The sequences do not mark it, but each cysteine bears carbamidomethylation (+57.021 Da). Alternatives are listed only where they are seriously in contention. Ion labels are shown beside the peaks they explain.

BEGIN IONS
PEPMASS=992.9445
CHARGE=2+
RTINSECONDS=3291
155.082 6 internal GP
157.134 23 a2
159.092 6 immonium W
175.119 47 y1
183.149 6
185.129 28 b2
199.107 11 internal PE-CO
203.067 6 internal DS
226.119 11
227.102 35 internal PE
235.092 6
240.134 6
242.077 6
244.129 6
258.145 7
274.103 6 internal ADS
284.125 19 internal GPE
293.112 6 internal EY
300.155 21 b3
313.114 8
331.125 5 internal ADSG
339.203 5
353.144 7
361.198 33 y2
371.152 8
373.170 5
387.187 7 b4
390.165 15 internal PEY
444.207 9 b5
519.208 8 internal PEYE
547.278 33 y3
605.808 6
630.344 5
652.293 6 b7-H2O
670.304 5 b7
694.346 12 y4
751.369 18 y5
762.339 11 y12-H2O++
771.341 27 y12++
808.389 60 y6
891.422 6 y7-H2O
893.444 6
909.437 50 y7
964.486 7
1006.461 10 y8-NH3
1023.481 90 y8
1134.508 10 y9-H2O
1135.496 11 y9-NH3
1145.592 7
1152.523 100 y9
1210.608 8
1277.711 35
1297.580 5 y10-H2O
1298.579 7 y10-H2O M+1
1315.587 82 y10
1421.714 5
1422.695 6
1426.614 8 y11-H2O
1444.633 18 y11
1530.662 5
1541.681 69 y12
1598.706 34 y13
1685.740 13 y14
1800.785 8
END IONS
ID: LADSGPEYENTGGFWWR - confident
Error: -0.3 ppm; Share of listed intensity explained: 84%; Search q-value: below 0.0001; Taxon: Frankia alni; Stretches of unproven order: L1-A2

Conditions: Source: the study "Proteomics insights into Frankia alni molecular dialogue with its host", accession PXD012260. The specimen is from Frankia alni ACN14a. Sample conditions: strain: ACN14a. The digest was prepared with trypsin. The measurements were made on Q Exactive.